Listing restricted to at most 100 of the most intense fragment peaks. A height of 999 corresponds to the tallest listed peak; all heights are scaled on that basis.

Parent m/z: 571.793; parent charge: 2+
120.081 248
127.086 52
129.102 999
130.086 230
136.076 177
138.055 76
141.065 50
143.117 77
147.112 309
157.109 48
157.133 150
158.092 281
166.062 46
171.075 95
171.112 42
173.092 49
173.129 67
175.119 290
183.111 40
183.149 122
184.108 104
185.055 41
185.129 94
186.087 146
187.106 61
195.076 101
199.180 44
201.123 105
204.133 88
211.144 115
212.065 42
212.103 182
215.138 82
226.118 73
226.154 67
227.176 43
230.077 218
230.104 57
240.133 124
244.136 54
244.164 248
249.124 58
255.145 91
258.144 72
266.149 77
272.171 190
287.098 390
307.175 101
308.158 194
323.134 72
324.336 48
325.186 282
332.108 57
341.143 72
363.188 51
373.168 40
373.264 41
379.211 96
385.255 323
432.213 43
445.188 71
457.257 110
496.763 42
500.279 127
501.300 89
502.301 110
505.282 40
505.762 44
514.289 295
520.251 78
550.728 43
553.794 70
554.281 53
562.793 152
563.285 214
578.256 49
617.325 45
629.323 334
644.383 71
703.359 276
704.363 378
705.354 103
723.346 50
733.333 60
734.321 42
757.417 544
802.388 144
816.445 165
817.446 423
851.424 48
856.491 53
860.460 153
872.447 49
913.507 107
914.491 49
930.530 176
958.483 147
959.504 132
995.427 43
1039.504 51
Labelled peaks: y6 at 757.42 | b3 at 287.10 | y5 at 629.32 | y3 at 385.26 | y1 at 175.12 | y1-NH3 at 158.09 | b2 at 230.08 | p-NH3++ at 563.29 | y2 at 272.17 | p-H2O++ at 562.79 | y4 at 500.28 | y8++ at 457.26 | y8 at 913.51 | y6++ at 379.21 | y2-NH3 at 255.15 | b5-NH3++ at 249.12 | y7 at 856.49 | y1-H2O at 157.11 | y9-NH3++ at 505.76 | b2-H2O at 212.07 | int(KED) at 373.17
Best hit: DNGVKEDIPR (confidence 99%)
Modified residues: none | Molecular formula: C47H79N15O18 | Share of listed intensity explained: 29% | Bonds covered: 8 of 9 | Neutral mass: 1141.571 Da | Order taken from the database: D1-N2

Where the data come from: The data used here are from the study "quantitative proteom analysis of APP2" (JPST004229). In terms of species, the sample is from Arabidopsis thaliana. Protein cleavage by trypsin. Run on Orbitrap Exploris 480, fragmented with HCD.